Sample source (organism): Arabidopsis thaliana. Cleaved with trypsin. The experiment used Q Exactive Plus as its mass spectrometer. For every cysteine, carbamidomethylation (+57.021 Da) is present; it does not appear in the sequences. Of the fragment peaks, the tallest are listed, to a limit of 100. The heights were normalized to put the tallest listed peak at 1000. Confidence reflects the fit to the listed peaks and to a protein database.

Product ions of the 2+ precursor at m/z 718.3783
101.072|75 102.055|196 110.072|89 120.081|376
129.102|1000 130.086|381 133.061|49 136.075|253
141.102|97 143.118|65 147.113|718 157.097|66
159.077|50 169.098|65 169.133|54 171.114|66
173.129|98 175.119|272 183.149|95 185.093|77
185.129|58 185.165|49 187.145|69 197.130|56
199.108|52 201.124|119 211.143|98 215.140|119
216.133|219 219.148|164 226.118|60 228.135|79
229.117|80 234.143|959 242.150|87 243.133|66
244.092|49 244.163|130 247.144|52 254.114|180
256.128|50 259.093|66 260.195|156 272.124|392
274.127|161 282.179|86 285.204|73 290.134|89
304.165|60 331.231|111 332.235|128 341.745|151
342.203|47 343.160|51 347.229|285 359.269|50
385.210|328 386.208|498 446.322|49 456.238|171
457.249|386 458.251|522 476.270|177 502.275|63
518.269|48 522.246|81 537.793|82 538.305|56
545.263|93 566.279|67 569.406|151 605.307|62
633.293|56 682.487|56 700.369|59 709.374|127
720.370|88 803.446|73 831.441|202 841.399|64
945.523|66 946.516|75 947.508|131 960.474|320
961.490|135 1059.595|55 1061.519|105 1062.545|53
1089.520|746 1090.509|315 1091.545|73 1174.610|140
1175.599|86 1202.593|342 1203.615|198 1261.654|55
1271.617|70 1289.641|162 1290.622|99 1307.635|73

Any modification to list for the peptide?
No modifications to list.

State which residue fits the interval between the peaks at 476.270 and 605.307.
That is a gap of 129.037, so it matches glutamate (E) (residue mass 129.043).

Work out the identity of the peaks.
{"129.102": "y1-H2O+", "234.143": "y2+", "1089.520": "b9+", "147.113": "y1+", "386.208": "y7-H2O++", "130.086": "y1-NH3+", "120.081": "F immonium", "1202.593": "b10+", "960.474": "b8+", "347.229": "y3+", "216.133": "y2-H2O+", "831.441": "b7+", "102.055": "E immonium", "476.270": "y4+", "219.148": "a2+", "1289.641": "b11+", "1174.610": "a10+", "709.374": "parent-H2O++", "1061.519": "a9+", "545.263": "b9++", "537.793": "y9++", "1271.617": "b11-H2O+", "605.307": "y5+", "247.144": "b2+", "518.269": "b4+"}

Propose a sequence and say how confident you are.
* VFDREALEELSK (prob. 0.99)

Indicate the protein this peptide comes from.
Ribonuclease J (RNJ, Q84W56), residues 279 to 290 (shared; other genes: 1).

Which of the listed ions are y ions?
y1, y2, y3, y4, y5 and y9.

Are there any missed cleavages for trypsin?
1 missed: after R4.